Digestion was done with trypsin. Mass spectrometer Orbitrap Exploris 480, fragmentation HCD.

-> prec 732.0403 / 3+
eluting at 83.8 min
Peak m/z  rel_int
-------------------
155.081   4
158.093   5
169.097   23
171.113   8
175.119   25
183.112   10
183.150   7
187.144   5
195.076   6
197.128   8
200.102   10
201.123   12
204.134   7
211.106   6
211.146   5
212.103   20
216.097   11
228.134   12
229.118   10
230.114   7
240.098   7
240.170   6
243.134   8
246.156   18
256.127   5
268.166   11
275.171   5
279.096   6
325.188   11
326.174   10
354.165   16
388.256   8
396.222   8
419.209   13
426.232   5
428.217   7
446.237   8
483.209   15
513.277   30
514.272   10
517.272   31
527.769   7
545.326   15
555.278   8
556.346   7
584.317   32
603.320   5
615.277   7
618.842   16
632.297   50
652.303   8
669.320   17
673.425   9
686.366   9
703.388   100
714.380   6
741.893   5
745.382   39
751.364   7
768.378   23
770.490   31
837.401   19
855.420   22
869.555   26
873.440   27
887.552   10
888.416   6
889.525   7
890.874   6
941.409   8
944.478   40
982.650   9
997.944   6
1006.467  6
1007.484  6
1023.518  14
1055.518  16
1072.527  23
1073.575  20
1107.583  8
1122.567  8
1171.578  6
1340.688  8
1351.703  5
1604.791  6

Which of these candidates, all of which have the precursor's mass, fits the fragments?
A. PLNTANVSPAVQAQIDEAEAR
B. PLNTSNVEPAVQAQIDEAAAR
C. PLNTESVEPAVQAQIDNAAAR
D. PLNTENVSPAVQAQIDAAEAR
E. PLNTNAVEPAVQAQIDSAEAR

D. Matching b and y ions: 6 for A, 14 for B, 6 for C, 18 for D and 6 for E.

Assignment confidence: firm
Peak assignments: 175.119 y1; 246.156 y2; 446.237 y4; 517.272 y5; 632.297 y6; 745.382 y7; 873.440 y8; 944.478 y9; 1072.527 y10; 211.146 b2; 325.188 b3; 426.232 b4; 555.278 b5; 669.320 b6; 768.378 b7; 855.420 b8; 1023.518 b10; 1122.567 b11; 158.093 y1-NH3; 428.217 y4-H2O; 615.277 y6-NH3; 1055.518 y10-NH3; 527.769 y10-H2O²⁺; 652.303 b6-NH3; 751.364 b7-NH3; 837.401 b8-H2O; 1006.467 b10-NH3; 183.150 a2; 169.097 internal PA; 171.113 internal AV; 200.102 internal QA; 201.123 internal ID-CO; 216.097 internal NT; 228.134 internal LN; 229.118 internal ID; 256.127 internal SPA; 268.166 internal PAV; 396.222 internal PAVQ